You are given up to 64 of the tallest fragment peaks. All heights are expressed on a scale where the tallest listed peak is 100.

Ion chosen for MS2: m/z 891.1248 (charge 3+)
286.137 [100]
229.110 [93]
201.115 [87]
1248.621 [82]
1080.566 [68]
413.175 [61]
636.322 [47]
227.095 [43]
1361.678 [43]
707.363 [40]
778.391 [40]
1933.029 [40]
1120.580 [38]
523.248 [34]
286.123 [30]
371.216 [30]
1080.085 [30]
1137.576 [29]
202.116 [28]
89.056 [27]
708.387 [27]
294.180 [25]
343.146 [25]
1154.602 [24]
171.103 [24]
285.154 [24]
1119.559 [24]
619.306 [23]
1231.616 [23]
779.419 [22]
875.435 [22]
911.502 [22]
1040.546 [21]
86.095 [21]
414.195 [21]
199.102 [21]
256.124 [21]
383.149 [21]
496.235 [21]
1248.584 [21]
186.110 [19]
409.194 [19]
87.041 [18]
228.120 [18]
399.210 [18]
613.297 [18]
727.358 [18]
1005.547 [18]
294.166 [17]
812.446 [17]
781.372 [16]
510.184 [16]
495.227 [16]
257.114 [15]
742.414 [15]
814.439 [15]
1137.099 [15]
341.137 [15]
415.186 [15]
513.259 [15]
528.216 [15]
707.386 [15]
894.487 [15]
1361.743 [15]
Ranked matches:
#1 DLGINPEWISK[+57.0215]IENLNAALNDFK - 25%
#2 DLGINPE[+57.0215]WISKIENLNAALNDFK - 10%
Precursor neutral mass: 2670.353 Da
Fragment annotation, assuming the first:
286.137 [100] (b3)
229.110 [93] (?)
201.115 [87] (?)
1248.621 [82] (y11)
1080.566 [68] (?)
413.175 [61] (?)
636.322 [47] (y5)
227.095 [43] (?)
1361.678 [43] (y12)
707.363 [40] (y6)
778.391 [40] (y7)
1933.029 [40] (y16)
1120.580 [38] (?)
523.248 [34] (y4)
286.123 [30] (?)
371.216 [30] (?)
1080.085 [30] (?)
1137.576 [29] (?)
202.116 [28] (?)
89.056 [27] (?)
708.387 [27] (?)
294.180 [25] (y2)
343.146 [25] (?)
1154.602 [24] (?)
171.103 [24] (?)
285.154 [24] (internal-GIN)
1119.559 [24] (y10)
619.306 [23] (y5-NH3)
1231.616 [23] (y11-NH3)
779.419 [22] (?)
875.435 [22] (y8-NH3)
911.502 [22] (?)
1040.546 [21] (?)
86.095 [21] (imm L/I)
414.195 [21] (internal-ALND)
199.102 [21] (?)
256.124 [21] (?)
383.149 [21] (?)
496.235 [21] (b5-NH3)
1248.584 [21] (?)
186.110 [19] (?)
409.194 [19] (?)
87.041 [18] (?)
228.120 [18] (?)
399.210 [18] (?)
613.297 [18] (internal-PEWIS)
727.358 [18] (?)
1005.547 [18] (y9)
294.166 [17] (?)
812.446 [17] (?)
781.372 [16] (?)
510.184 [16] (?)
495.227 [16] (?)
257.114 [15] (?)
742.414 [15] (?)
814.439 [15] (?)
1137.099 [15] (y19(2+))
341.137 [15] (?)
415.186 [15] (?)
513.259 [15] (b5)
528.216 [15] (?)
707.386 [15] (?)
894.487 [15] (?)
1361.743 [15] (?)

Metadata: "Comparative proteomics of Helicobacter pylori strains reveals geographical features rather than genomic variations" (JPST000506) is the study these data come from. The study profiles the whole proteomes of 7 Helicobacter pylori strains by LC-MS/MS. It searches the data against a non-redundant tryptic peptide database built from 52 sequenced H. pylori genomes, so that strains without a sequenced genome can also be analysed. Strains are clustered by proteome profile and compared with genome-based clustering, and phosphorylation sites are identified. Sample conditions: organism: Helicobacter pylori. The digesting enzyme was trypsin.